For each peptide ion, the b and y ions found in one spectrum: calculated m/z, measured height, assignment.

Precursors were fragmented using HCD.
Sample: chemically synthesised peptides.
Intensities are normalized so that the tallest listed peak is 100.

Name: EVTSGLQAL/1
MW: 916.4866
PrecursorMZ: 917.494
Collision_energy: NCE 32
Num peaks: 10
132.102 52 y1+
229.118 46 b2+
330.166 34 b3+
331.198 100 y3+
444.282 13 y4+
474.219 72 b5+
587.304 92 b6+
588.335 13 y6+
715.362 23 b7+
786.399 39 b8+

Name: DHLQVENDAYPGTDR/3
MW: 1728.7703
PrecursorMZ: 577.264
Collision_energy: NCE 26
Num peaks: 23
175.119 4 y1+
253.093 2 b2+
273.138 51 y5++
354.669 6 y6++
361.677 2 b6++
366.177 2 b3+
391.194 1 y3+
418.698 1 b7++
448.215 8 y4+
476.212 13 b8++
494.236 7 b4+
511.731 4 b9++
545.268 100 y5+
593.304 11 b5+
708.331 15 y6+
722.347 8 b6+
779.368 4 y7+
836.390 2 b7+
894.395 1 y8+
951.417 14 b8+
1008.438 1 y9+
1022.454 36 b9+
1185.517 7 b10+

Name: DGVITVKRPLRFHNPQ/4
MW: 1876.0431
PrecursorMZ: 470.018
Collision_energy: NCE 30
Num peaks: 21
147.076 21 y1+
173.056 16 b2+
244.129 77 y2+
272.124 16 b3+
358.172 5 y3+
435.264 1 b8++
464.605 3 y11+++
498.288 34 y12+++
507.300 5 b13+++
535.983 100 y13+++
545.314 10 b14+++
569.006 13 y14+++
577.665 2 b15+++
582.823 2 y9++
588.013 10 y15+++
646.870 9 y10++
696.405 19 y11++
746.928 54 y12++
760.446 6 b13++
803.470 9 y13++
817.468 1 b14++

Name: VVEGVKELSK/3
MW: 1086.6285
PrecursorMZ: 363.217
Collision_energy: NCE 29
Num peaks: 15
147.113 75 y1+
199.144 30 b2+
234.145 69 y2+
302.687 8 y5++
347.229 38 y3+
352.221 4 y6++
380.732 53 y7++
385.208 8 b4+
445.253 51 y8++
476.271 58 y4+
494.787 55 y9++
604.366 71 y5+
703.435 10 y6+
760.456 100 y7+
889.499 33 y8+

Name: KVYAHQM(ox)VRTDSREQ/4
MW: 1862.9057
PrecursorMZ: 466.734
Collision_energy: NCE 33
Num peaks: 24
147.076 9 y1+
228.171 6 b2+
300.169 30 b5++
364.198 6 b6++
432.220 4 y3+
437.716 6 b7++
446.218 11 y7++
449.228 6 b11+++
462.271 9 b4+
468.221 94 y11+++
478.238 2 b12+++
491.900 50 y12+++
495.752 20 y8++
519.252 50 y4+
546.255 100 y13+++
569.269 24 y9++
573.286 4 b14+++
579.278 94 y14+++
599.330 6 b5+
633.299 46 y10++
701.828 26 y11++
735.327 4 y6+
737.347 35 y12++
818.878 7 y13++

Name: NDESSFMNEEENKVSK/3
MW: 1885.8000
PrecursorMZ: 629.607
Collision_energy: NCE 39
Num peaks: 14
147.113 75 y1+
230.077 80 b2+
234.145 100 y2+
333.213 38 y3+
359.120 33 b3+
461.308 23 y4+
538.765 11 y9++
575.351 36 y5+
604.285 14 y10++
704.394 29 y6+
833.436 45 y7+
962.479 28 y8+
1076.522 46 y9+
1207.562 22 y10+

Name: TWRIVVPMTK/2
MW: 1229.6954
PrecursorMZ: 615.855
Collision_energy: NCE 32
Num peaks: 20
147.113 34 y1+
248.160 56 y2+
288.134 4 b2+
328.698 4 b5++
378.232 5 b6++
379.201 5 y3+
426.758 22 b7++
444.235 9 b3+
476.254 56 y4+
492.278 2 b8++
542.802 4 b9++
557.319 7 b4+
575.322 7 y5+
656.388 20 b5+
674.391 2 y6+
755.456 100 b6+
787.475 5 y7+
943.576 2 y8+
983.549 52 b8+
1084.597 17 b9+

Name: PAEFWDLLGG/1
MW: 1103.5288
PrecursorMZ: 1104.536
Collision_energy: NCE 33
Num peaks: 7
169.097 27 b2+
298.140 73 b3+
445.208 66 b4+
631.287 25 b5+
746.314 100 b6+
859.398 46 b7+
972.483 10 b8+

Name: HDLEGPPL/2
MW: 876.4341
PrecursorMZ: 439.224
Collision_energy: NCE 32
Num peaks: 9
132.102 4 y1+
229.155 44 y2+
253.093 23 b2+
325.151 1 b6++
326.207 6 y3+
366.177 10 b3+
495.220 4 b4+
552.241 100 b5+
649.294 7 b6+

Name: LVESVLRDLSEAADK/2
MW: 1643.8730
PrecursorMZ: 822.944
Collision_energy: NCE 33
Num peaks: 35
147.113 69 y1+
213.160 47 b2+
262.140 100 y2+
333.177 56 y3+
342.202 10 b3+
404.214 56 y4+
429.234 10 b4+
502.754 2 y9++
513.303 3 b9++
528.303 4 b5+
533.257 12 y5+
556.819 4 b10++
608.830 2 y11++
620.289 19 y6+
621.340 6 b11++
652.346 33 y12++
656.859 4 b12++
692.378 2 b13++
716.868 35 y13++
733.373 13 y7+
766.402 25 y14++
797.488 11 b7+
848.400 9 y8+
912.515 27 b8+
1004.501 9 y9+
1025.599 17 b9+
1112.631 17 b10+
1117.585 15 y10+
1216.653 5 y11+
1241.674 54 b11+
1303.685 15 y12+
1312.711 35 b12+
1383.748 43 b13+
1432.728 25 y13+
1498.775 56 b14+

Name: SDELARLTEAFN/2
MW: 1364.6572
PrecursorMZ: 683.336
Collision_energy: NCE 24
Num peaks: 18
133.061 56 y1+
203.066 7 b2+
280.129 49 y2+
332.109 14 b3+
351.166 14 y3+
445.193 6 b4+
480.209 6 y4+
508.256 16 b9++
543.775 40 b10++
617.309 25 b11++
672.331 9 b6+
785.415 10 b7+
850.442 11 y7+
886.463 24 b8+
921.479 16 y8+
1015.505 34 b9+
1086.543 100 b10+
1233.611 64 b11+

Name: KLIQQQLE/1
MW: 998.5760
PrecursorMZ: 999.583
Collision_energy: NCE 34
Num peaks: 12
148.060 28 y1+
242.186 35 b2+
261.145 42 y2+
355.270 80 b3+
389.203 31 y3+
483.329 64 b4+
517.262 24 y4+
611.388 99 b5+
645.320 27 y5+
739.446 100 b6+
758.404 7 y6+
852.530 74 b7+

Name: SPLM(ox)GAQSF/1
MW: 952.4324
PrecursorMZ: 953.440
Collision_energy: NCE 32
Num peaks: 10
166.086 17 y1+
185.092 34 b2+
298.176 100 b3+
445.212 87 b4+
502.233 36 b5+
573.270 54 b6+
656.271 16 y6+
701.329 30 b7+
788.361 10 b8+
866.408 12 y8+

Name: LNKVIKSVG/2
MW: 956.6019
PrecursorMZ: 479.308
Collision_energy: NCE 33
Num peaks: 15
175.108 36 y2+
228.134 55 b2+
262.140 10 y3+
356.229 26 b3+
365.745 35 y7++
390.235 91 y4+
392.258 17 b7++
422.766 40 y8++
455.298 90 b4+
503.319 100 y5+
568.382 34 b5+
602.387 65 y6+
730.482 64 y7+
783.509 10 b7+
844.525 22 y8+